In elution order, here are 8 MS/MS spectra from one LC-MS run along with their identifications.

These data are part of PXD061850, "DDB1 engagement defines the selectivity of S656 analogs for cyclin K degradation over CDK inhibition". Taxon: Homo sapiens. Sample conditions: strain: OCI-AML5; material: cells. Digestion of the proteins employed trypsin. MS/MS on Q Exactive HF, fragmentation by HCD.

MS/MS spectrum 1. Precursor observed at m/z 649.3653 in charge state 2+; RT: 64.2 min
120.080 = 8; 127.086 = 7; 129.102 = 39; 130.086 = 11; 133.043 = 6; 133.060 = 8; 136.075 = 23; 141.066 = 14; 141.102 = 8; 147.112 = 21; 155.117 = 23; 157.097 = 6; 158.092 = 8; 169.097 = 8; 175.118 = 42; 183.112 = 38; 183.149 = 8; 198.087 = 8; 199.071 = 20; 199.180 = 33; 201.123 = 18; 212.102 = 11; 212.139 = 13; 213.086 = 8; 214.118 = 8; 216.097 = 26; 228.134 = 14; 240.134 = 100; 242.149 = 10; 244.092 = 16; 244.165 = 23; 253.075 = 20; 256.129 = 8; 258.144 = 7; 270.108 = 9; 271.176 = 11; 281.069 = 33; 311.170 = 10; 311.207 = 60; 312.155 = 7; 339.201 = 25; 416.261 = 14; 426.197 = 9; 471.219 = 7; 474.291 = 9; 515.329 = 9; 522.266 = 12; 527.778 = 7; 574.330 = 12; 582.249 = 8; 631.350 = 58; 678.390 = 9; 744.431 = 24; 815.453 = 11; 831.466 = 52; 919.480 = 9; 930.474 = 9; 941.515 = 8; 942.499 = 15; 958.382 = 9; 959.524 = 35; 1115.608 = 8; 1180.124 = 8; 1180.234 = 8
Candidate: [+26.0157]-VGGVQSLGGTGALR
Certainty: 85%
Other possibilities: none of these (15%)
Calculated mass: 1296.7150 Da | Precursor mass error: +0.8 ppm | Matched intensity: 61%
Assigned peaks:
175.12: y1
416.26: y4
574.33: y6
631.35: y7
744.43: y8
831.47: y9
959.52: y10
1115.61: y12
183.11: b2
240.13: b3
339.20: b4
158.09: y1-NH3
271.18: y2-NH3
941.52: y10-H2O
942.50: y10-NH3
155.12: a2
212.14: a3
311.21: a4
129.10: internal GV-CO
157.10: internal GV
198.09: internal QS-H2O
201.12: internal SL
214.12: internal GGV
216.10: internal QS
228.13: internal VQ
242.15: internal GAL
258.14: internal SLG

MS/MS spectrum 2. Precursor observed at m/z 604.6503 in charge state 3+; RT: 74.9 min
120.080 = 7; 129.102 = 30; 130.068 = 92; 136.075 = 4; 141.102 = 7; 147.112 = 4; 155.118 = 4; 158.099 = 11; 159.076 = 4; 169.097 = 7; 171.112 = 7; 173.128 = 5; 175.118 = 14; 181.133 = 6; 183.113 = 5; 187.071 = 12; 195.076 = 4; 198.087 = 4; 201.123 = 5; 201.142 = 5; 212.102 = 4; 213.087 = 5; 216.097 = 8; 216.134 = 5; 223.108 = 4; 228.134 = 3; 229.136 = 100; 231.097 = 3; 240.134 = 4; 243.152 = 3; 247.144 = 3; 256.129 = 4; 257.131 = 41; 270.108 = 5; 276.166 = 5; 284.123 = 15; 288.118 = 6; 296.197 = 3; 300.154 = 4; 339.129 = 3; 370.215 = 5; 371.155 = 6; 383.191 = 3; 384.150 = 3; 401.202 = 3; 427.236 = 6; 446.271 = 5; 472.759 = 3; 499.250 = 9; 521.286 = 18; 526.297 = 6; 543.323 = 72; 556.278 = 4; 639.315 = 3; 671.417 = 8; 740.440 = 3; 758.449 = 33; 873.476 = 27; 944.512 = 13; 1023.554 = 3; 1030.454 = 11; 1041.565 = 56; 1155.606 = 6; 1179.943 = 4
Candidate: [+26.0157]-VMLGETNPADSKPGTIR
Certainty: 85%
Other possibilities: none of these (15%)
Calculated mass: 1810.9247 Da | Precursor mass error: +2.4 ppm | Matched intensity: 70%
Assigned peaks:
175.12: y1
446.27: y4
543.32: y5
671.42: y6
758.45: y7
873.48: y8
944.51: y9
472.76: y9 2+
1041.57: y10
521.29: y10 2+
1155.61: y11
257.13: b2
370.22: b3
427.24: b4
556.28: b5
526.30: y5-NH3
740.44: y7-H2O
1023.55: y10-H2O
639.32: b6-H2O
229.14: a2
141.10: internal PA-CO
159.08: internal GT
169.10: internal PA
171.11: internal LG
187.07: internal GE
198.09: internal TN-H2O
212.10: internal NP
213.09: internal ET-H2O
216.10: internal TN
216.13: internal SK
231.10: internal ET
256.13: internal PGT
270.11: internal GET-H2O
284.12: internal PAD
288.12: internal GET
300.15: internal LGE
371.16: internal PADS
401.20: internal LGET
499.25: internal PADSK

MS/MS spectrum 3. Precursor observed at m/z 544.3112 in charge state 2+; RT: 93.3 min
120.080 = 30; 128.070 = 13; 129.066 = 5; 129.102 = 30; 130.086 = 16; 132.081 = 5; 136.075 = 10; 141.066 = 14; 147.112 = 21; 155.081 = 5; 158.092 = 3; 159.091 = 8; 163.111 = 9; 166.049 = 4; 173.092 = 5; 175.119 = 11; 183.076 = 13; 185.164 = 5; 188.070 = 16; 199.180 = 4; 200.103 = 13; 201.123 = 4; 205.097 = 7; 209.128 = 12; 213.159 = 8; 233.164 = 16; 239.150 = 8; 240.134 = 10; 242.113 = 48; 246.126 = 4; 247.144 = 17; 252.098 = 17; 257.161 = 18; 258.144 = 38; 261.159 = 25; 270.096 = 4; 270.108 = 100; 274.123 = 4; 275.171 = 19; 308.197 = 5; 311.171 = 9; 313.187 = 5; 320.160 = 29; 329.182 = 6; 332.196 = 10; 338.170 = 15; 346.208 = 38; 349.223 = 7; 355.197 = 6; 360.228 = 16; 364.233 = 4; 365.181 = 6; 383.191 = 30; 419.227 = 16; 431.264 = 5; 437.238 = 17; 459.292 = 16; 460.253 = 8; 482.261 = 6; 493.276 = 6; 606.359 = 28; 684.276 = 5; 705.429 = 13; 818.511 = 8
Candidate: [+26.0157]-ENLVFLAQK
Certainty: 90%
Other possibilities: none close
Calculated mass: 1086.6073 Da | Precursor mass error: +0.5 ppm | Matched intensity: 70%
Assigned peaks:
147.11: y1
275.17: y2
346.21: y3
459.29: y4
606.36: y5
705.43: y6
818.51: y7
270.11: b2
383.19: b3
482.26: b4
129.10: y1-H2O
130.09: y1-NH3
257.16: y2-H2O
258.14: y2-NH3
329.18: y3-NH3
252.10: b2-H2O
365.18: b3-H2O
128.07: a1
242.11: a2
355.20: a3
185.16: internal LV-CO
200.10: internal AQ
213.16: internal LV
233.16: internal FL-CO
247.14: internal VF
261.16: internal FL
313.19: internal LAQ
332.20: internal FLA
360.23: internal LVF
431.26: internal VFLA
460.25: internal FLAQ
120.08: F immonium

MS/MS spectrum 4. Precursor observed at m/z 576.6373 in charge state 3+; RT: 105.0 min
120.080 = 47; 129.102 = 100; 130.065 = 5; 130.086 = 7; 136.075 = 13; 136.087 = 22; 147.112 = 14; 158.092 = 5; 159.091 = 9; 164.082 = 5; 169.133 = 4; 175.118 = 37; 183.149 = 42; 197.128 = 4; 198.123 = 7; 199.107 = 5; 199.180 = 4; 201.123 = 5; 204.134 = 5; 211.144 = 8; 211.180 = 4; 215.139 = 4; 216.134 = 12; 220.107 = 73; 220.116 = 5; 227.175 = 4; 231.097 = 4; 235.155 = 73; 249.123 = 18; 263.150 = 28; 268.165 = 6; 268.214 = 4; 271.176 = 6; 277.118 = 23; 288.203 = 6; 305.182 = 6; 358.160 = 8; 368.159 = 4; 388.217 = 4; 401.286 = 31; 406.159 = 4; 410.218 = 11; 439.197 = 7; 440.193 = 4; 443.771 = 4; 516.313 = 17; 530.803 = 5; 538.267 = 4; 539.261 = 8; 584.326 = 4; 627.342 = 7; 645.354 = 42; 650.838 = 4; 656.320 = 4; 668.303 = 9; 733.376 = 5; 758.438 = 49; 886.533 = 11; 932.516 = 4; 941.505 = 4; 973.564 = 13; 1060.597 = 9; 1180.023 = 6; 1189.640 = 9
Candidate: [+26.0157]-VHFEESSKLEDLLR
Certainty: 90%
Other possibilities: none close
Calculated mass: 1726.8890 Da | Precursor mass error: +0.6 ppm | Matched intensity: 56%
Assigned peaks:
175.12: y1
288.20: y2
401.29: y3
516.31: y4
645.35: y5
758.44: y6
886.53: y7
443.77: y7 2+
973.56: y8
1060.60: y9
530.80: y9 2+
1189.64: y10
733.38: y12 2+
263.15: b2
410.22: b3
539.26: b4
668.30: b5
158.09: y1-NH3
271.18: y2-NH3
627.34: y5-H2O
650.84: y11-H2O 2+
235.16: a2
198.12: internal SK-H2O
199.18: internal LL-CO
216.13: internal SK
227.18: internal LL
249.12: internal FE-CO
277.12: internal FE
358.16: internal LED
406.16: internal FEE
120.08: F immonium

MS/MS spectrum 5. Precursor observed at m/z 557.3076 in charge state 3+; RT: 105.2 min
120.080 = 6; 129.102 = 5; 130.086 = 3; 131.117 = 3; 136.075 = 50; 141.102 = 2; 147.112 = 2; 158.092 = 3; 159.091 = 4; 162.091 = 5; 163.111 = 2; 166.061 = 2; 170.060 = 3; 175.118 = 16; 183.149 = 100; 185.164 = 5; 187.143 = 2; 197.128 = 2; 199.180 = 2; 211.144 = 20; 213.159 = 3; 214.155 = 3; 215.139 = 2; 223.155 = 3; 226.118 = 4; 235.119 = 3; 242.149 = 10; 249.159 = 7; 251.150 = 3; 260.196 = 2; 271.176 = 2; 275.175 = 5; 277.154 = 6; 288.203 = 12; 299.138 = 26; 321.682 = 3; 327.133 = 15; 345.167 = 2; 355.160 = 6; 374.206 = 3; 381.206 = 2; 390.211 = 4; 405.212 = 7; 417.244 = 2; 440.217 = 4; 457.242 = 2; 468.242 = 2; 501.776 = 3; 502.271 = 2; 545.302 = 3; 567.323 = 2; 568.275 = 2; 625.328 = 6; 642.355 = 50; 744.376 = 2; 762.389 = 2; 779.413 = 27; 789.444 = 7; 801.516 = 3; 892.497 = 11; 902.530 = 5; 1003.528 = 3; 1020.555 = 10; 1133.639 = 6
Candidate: [+26.0157]-ALYYLQIHPQELR
Certainty: 85%
Other possibilities: none of these (15%)
Calculated mass: 1668.8988 Da | Precursor mass error: +1.3 ppm | Matched intensity: 85%
Assigned peaks:
175.12: y1
288.20: y2
417.24: y3
545.30: y4
642.36: y5
321.68: y5 2+
779.41: y6
390.21: y6 2+
892.50: y7
1020.56: y8
1133.64: y9
567.32: y9 2+
211.14: b2
374.21: b3
158.09: y1-NH3
271.18: y2-NH3
625.33: y5-NH3
762.39: y6-NH3
381.21: y6-H2O 2+
1003.53: y8-NH3
501.78: y8-H2O 2+
502.27: y8-NH3 2+
183.15: a2
214.16: internal LQ-CO
223.16: internal IH-CO
226.12: internal PQ
235.12: internal HP
242.15: internal LQ
249.16: internal LY-CO
251.15: internal IH
277.15: internal LY
299.14: internal YY-CO
327.13: internal YY
355.16: internal PQE
405.21: internal YLQ
440.22: internal LYY
468.24: internal PQEL
568.28: internal YYLQ
136.08: Y immonium

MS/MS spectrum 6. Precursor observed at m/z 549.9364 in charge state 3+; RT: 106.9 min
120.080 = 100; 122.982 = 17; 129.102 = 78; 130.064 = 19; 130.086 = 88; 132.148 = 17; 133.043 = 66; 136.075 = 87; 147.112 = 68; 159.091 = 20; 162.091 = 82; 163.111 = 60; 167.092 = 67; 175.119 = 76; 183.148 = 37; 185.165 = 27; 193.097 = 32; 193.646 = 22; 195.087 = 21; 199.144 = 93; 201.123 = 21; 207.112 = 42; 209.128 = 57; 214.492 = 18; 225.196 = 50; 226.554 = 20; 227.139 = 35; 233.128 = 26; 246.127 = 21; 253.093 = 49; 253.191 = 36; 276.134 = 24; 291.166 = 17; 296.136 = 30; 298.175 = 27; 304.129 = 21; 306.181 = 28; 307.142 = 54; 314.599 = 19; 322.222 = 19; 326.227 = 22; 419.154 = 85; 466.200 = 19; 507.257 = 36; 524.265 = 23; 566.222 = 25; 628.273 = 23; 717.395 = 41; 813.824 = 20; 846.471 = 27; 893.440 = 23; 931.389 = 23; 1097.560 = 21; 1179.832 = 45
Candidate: [+26.0157]-YNDFLHDPLSLC[+57.0215]K
Certainty: 90%
Other possibilities: none close
Calculated mass: 1646.7763 Da | Precursor mass error: +6.7 ppm | Matched intensity: 43%
Assigned peaks:
147.11: y1
307.14: y2
507.26: y4
717.40: y6
304.13: b2
419.15: b3
566.22: b4
931.39: b7
466.20: b7 2+
129.10: y1-H2O
130.09: y1-NH3
162.09: a1
276.13: a2
298.18: internal PLS
120.08: F immonium
133.04: C(cam) immonium
136.08: Y immonium

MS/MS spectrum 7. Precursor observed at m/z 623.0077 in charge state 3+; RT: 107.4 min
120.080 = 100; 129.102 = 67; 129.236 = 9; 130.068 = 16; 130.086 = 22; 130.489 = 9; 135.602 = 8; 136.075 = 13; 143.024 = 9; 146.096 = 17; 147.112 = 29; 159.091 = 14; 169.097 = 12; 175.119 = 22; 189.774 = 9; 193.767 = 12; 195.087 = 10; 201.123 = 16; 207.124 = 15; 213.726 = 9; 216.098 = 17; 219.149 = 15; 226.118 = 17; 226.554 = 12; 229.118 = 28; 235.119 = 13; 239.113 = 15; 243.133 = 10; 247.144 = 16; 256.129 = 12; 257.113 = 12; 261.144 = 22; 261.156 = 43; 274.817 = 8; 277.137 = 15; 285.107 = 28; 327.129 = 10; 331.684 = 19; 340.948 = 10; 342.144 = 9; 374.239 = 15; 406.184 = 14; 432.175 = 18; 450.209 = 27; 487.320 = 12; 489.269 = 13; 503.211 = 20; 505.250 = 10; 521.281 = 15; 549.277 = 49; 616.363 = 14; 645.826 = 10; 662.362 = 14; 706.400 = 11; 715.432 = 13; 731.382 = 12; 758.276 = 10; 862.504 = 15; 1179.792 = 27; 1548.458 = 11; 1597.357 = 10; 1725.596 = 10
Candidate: [+26.0157]-TQHGVLSQQFVELINK
Certainty: 85%
Other possibilities: none of these (15%)
Calculated mass: 1865.9999 Da | Precursor mass error: +0.7 ppm | Matched intensity: 45%
Assigned peaks:
147.11: y1
261.16: y2
374.24: y3
487.32: y4
616.36: y5
715.43: y6
862.50: y7
256.13: b2
450.21: b4
549.28: b5
662.36: b6
331.68: b6 2+
129.10: y1-H2O
130.09: y1-NH3
731.38: b7-H2O
521.28: a5
489.27: internal FVEL
120.08: F immonium

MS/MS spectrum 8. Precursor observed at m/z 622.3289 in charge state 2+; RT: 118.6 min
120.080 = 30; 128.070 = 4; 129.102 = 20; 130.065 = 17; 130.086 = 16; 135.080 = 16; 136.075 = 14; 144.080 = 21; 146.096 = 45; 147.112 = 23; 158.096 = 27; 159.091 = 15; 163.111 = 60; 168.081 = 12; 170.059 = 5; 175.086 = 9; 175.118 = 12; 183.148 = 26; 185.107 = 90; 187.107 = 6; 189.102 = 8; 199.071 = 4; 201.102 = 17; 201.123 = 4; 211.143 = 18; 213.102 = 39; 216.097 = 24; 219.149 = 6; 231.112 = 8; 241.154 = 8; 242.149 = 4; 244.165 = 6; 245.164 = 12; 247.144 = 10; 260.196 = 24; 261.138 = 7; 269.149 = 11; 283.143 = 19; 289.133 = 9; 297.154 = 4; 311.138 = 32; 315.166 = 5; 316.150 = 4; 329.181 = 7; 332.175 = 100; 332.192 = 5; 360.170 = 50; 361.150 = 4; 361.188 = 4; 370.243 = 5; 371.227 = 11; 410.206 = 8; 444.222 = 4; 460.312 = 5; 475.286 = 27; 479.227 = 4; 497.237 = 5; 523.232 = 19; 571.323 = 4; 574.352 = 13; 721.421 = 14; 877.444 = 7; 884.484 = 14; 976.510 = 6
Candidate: [+26.0157]-FWYFVSQLK
Certainty: 85%
Other possibilities: none of these (15%)
Calculated mass: 1242.6437 Da | Precursor mass error: -0.4 ppm | Matched intensity: 44%
Assigned peaks:
147.11: y1
260.20: y2
475.29: y4
574.35: y5
721.42: y6
884.48: y7
360.17: b2
523.23: b3
129.10: y1-H2O
130.09: y1-NH3
370.24: y3-H2O
371.23: y3-NH3
146.10: a1
332.18: a2
297.15: internal VSQ-H2O
315.17: internal VSQ
329.18: internal SQL
410.21: internal YFV
497.24: internal YFVS
120.08: F immonium
136.08: Y immonium
159.09: W immonium